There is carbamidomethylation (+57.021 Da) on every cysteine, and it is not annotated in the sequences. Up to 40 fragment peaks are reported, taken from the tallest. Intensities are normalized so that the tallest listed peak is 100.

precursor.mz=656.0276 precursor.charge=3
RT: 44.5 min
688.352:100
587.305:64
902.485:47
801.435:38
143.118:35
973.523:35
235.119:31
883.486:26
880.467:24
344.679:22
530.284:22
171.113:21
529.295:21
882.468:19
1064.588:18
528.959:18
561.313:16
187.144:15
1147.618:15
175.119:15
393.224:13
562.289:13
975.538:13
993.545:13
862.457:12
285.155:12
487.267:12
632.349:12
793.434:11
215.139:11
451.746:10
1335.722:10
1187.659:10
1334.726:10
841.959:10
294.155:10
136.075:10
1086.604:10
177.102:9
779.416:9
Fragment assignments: 175.119 -> y1; 393.224 -> y3; 530.284 -> y4; 587.305 -> y5; 294.155 -> y5(2+); 688.352 -> y6; 344.679 -> y6(2+); 801.435 -> y7; 902.485 -> y8; 451.746 -> y8(2+); 973.523 -> y9; 487.267 -> y9(2+); 1086.604 -> y10; 1187.659 -> y11; 1334.726 -> y12; 561.313 -> y15(3+); 171.113 -> b2; 285.155 -> b3; 632.349 -> b6; 779.416 -> b7; 880.467 -> b8; 993.545 -> b9; 1064.588 -> b10; 862.457 -> b8-18; 975.538 -> b9-18; 1147.618 -> b11-18; 143.118 -> a2; 187.144 -> int(TI-28); 215.139 -> int(TI); 235.119 -> int(PH); 1335.722 -> y12 13C
Candidates, best first:
  AVNPHLFTIATLTGHAFR, probability 99%
Chemical formula: C91H140N26O23
Calculated monoisotopic mass: 1965.0585 Da
Precursor error: +1.3 ppm
Matched intensity: 83%
Bond coverage: 13 of 17
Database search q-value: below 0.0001
Organism: Nezara viridula

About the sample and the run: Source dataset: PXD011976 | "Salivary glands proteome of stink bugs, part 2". Sample species: Nezara viridula. Salivary gland proteomes of two phytophagous stink bugs, the invasive brown marmorated stink bug and the native southern green stink bug, were characterised by LC-MS/MS to compare salivary protein functions relevant to plant-insect interactions. This part of the dataset holds the southern green stink bug sample. Experimental condition: material: salivary glands; sex and stage: mature female; extract: soluble protein extract, trypsin digest. The protease used was trypsin. The measurements were made on Q Exactive Plus.